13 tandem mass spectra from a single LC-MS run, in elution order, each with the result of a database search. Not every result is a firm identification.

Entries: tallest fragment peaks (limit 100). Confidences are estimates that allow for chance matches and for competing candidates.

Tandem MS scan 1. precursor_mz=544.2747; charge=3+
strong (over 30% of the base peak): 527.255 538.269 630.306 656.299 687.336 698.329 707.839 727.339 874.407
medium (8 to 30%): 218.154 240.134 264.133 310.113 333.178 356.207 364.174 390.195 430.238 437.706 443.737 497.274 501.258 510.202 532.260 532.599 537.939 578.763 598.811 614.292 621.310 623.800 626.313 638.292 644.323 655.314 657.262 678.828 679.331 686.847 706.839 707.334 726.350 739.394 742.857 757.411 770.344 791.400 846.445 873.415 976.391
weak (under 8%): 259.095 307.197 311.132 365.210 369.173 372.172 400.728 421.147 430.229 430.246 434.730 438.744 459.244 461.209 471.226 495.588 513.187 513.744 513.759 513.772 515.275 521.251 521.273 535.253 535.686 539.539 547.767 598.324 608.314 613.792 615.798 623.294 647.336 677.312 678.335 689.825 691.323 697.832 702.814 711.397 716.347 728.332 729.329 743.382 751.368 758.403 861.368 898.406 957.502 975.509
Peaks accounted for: none
Best match: unidentified
Several fragments fit a peptide of similar m/z: EKKEEIFAQHGDAK/3 at m/z 543.94, with 333.178 = y3, 390.195 = y4, 527.255 = y5, 644.323 = b5, 655.314 = y6, 726.350 = y7, 757.411 = b6, 873.415 = y8, 975.509 = b8

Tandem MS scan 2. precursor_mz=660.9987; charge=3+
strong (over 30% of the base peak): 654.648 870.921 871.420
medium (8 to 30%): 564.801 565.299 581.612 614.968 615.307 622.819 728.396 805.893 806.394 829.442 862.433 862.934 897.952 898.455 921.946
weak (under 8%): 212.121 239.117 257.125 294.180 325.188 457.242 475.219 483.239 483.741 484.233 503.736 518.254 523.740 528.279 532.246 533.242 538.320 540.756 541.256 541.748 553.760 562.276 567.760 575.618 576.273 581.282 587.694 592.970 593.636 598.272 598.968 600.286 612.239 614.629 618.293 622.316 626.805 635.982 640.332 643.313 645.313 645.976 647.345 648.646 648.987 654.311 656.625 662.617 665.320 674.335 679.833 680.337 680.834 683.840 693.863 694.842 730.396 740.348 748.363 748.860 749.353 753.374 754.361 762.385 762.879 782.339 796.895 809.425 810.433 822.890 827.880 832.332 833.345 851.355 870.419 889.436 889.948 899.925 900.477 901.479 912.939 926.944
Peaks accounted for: none
Best match: not identified

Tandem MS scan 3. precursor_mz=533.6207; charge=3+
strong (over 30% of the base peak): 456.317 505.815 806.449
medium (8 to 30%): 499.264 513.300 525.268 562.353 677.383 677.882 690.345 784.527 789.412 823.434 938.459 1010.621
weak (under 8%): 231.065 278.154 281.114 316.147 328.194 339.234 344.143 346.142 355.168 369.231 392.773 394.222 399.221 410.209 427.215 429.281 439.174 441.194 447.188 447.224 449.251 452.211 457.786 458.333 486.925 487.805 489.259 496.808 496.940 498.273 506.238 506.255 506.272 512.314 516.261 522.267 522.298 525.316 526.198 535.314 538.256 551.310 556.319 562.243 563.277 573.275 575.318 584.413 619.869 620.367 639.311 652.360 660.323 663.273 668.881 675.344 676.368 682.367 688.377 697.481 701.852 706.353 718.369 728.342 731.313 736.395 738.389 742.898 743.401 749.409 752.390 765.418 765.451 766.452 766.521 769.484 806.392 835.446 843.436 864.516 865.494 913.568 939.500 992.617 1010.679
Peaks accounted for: none
Best match: no confident match
Several fragments fit a peptide of similar m/z: NMNDLPESLKPIVK/3 at m/z 533.29, with 456.317 = y4, 584.413 = y5, 784.527 = y7, 913.568 = y8, 1010.621 = y9

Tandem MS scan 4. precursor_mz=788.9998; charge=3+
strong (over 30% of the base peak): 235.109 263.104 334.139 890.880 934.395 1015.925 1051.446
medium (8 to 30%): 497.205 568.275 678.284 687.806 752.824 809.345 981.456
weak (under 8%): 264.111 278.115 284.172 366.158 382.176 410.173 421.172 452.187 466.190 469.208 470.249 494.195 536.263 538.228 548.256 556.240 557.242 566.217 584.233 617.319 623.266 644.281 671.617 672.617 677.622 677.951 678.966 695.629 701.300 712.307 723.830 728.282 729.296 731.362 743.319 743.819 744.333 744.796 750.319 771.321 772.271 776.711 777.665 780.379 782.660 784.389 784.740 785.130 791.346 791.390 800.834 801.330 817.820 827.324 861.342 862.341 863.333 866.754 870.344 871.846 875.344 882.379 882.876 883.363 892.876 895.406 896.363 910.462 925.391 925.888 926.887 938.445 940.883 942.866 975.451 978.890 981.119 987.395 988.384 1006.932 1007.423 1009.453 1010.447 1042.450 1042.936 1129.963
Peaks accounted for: none
Best match: unidentified
Several fragments fit a peptide of similar m/z: DFAYSYNEPMHNDYFWHK/3 at m/z 788.66, with 263.104 = b2, 284.172 = y2, 334.139 = b3, 470.249 = y3, 497.205 = b4, 584.233 = b5, 617.319 = y4, 780.379 = y5, 861.342 = b7, 895.406 = y6, 1009.453 = y7

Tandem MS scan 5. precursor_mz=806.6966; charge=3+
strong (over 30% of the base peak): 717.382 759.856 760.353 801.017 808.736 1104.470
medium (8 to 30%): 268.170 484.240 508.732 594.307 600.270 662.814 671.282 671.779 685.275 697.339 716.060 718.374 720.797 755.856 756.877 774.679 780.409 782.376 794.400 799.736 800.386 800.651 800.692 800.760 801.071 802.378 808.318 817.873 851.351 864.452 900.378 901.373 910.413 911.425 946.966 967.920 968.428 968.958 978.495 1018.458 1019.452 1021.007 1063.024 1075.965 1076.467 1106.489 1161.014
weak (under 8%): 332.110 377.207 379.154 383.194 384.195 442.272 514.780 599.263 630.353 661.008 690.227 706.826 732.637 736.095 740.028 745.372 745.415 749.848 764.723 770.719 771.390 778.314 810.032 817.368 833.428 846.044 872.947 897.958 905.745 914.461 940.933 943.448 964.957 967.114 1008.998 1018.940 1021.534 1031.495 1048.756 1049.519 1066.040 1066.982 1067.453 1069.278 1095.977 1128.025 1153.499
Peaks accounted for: none
Best match: no reliable match

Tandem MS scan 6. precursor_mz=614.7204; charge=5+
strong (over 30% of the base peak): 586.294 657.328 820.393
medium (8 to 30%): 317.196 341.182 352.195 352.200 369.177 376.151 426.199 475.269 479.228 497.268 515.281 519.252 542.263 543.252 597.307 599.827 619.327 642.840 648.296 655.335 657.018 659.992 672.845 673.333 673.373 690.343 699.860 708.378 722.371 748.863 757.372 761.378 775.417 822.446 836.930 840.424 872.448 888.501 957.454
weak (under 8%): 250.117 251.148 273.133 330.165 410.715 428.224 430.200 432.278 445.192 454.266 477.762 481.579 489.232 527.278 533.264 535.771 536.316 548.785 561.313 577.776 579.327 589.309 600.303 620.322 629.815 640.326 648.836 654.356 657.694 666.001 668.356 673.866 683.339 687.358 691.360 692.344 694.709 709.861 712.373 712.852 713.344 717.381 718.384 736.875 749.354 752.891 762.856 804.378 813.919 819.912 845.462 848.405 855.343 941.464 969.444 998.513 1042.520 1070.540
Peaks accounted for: none
Best match: unidentified

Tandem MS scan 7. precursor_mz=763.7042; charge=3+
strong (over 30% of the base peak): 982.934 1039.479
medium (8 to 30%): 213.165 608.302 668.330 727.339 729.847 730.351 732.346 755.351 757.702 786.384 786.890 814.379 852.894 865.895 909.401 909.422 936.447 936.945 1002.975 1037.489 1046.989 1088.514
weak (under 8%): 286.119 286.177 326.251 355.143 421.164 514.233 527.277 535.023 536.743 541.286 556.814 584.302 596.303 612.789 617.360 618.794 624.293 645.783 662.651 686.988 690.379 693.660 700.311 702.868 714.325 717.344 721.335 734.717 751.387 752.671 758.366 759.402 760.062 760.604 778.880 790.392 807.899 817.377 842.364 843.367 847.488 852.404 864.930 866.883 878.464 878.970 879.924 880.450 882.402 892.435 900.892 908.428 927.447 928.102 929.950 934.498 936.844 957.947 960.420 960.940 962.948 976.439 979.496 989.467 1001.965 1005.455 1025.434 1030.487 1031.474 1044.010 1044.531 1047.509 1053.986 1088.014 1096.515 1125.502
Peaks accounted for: none
Best match: no reliable match

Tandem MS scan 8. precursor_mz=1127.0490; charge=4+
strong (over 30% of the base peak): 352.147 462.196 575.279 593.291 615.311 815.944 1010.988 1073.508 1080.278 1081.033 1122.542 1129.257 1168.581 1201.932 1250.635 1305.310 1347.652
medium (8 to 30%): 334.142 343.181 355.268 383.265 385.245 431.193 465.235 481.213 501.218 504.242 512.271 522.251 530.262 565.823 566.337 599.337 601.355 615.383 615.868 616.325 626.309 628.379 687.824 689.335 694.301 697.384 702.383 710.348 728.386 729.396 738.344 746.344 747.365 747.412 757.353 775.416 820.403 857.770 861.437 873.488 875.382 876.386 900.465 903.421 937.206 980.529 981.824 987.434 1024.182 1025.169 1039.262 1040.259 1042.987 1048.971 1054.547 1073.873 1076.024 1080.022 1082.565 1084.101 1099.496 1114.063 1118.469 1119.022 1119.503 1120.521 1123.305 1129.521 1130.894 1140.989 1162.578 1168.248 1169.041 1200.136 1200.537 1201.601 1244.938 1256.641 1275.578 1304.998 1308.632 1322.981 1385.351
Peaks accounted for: none
Best match: no reliable match

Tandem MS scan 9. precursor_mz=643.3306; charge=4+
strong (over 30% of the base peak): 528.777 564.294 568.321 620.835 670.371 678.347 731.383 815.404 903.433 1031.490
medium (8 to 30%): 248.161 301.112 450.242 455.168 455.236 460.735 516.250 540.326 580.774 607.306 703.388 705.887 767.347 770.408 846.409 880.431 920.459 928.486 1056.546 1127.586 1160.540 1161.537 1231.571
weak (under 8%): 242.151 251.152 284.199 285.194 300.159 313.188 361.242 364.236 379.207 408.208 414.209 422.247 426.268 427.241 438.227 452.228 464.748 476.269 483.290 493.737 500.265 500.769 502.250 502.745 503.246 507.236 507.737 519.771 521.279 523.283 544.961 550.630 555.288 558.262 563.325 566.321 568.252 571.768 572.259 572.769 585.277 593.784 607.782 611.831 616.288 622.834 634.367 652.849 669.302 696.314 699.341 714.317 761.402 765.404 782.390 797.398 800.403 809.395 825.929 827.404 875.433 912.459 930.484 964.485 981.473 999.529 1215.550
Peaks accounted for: none
Best match: not identified
Several fragments fit a peptide of similar m/z: GFLHLYNGQEAVLAGALHAMDLTK/4 at m/z 643.08, with 248.161 = y2, 361.242 = y3, 476.269 = y4, 568.321 = b5, 678.347 = y6, 731.383 = b6, 815.404 = y7, 928.486 = y8, 999.529 = y9, 1056.546 = y10, 1127.586 = y11

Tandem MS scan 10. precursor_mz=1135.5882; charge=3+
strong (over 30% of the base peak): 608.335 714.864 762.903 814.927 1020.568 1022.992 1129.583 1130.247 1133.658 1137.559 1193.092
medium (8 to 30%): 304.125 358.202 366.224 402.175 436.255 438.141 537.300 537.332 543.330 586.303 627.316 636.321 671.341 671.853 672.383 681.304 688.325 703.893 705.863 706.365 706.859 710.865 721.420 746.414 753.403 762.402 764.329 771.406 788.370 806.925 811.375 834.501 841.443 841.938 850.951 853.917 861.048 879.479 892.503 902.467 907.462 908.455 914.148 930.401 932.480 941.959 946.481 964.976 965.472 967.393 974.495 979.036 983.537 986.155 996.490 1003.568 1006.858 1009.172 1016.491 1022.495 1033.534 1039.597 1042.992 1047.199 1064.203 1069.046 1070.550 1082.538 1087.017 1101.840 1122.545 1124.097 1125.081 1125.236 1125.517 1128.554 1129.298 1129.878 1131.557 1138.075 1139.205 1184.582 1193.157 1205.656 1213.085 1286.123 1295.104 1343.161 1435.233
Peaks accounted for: none
Best match: no reliable match
Several fragments fit a peptide of similar m/z: VVGSDSDKIQQIASISANNDEVIGELIATAFAK/3 at m/z 1135.26, with 436.255 = y4, 537.300 = y5, 721.420 = y7, 1020.568 = y10, 1133.658 = y11

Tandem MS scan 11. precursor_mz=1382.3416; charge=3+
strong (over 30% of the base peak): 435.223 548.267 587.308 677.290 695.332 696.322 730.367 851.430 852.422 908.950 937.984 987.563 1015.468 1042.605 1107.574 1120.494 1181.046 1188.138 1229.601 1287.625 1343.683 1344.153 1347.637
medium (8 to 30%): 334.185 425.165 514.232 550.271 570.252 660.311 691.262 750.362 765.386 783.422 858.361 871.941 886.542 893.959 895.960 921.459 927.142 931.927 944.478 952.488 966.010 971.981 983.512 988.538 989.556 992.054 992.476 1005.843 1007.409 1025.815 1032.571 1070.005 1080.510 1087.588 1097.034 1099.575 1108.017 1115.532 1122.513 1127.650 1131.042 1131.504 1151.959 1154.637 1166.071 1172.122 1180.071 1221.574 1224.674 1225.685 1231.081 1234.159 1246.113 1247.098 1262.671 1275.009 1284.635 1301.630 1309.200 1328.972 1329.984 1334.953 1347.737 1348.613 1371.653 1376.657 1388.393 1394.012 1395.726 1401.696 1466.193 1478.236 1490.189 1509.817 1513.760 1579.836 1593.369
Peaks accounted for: none
Best match: not identified

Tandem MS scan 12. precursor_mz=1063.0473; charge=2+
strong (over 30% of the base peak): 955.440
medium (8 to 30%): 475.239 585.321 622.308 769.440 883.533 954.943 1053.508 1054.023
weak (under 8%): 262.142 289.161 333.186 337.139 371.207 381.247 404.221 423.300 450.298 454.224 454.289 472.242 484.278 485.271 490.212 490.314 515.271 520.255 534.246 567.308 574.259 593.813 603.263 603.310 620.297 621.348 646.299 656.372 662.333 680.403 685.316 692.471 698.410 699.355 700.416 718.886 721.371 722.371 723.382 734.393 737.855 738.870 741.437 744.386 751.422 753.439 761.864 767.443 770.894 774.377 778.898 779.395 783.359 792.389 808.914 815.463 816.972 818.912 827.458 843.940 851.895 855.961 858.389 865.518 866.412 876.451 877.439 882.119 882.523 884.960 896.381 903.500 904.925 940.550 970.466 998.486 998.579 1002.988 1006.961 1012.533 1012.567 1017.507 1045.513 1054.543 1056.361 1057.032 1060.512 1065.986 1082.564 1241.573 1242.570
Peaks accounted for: none
Best match: none found
Several fragments fit a peptide of similar m/z: LALDATIALGGENYVFWGGR/2 at m/z 1062.05, with 289.161 = y3, 475.239 = y4, 484.278 = b5, 585.321 = b6, 622.308 = y5, 698.410 = b7, 769.440 = b8, 998.486 = y8, 1241.573 = y11

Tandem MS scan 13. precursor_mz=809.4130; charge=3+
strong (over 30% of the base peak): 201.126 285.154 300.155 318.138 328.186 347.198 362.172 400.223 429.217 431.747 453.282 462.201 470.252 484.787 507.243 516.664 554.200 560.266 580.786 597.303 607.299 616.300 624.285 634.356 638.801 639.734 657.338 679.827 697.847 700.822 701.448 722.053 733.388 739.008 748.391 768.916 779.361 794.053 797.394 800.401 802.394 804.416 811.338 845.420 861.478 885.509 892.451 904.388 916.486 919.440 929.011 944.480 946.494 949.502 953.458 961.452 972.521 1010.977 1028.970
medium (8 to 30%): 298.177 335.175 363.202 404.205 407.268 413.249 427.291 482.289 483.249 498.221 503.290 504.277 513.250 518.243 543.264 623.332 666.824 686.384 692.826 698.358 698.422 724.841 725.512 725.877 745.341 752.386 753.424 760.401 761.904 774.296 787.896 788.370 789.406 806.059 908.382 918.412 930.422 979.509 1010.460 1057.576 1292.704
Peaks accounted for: none
Best match: unidentified
Several fragments fit a peptide of similar m/z: ASSSQVLVFSYIGMK/2 at m/z 808.92, with 335.175 = y3, 560.266 = b6, 698.358 = y6, 845.420 = y7, 1057.576 = y9

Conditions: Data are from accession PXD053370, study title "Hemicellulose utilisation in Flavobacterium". Taxon: Flavobacterium sp. F52. Whole-cell proteomics of Flavobacterium strains grown on xyloglucan versus glucose as sole carbon source to identify the machinery for xyloglucan utilisation. Triplicate cultures were compared by label-free quantification, revealing an induced polysaccharide utilisation locus (XyGUL). Experimental condition: strain: DSM2064 (UW101); material: whole cells; medium: minimal A medium with xyloglucan. Proteolysis: trypsin. Spectrometer: Orbitrap Fusion.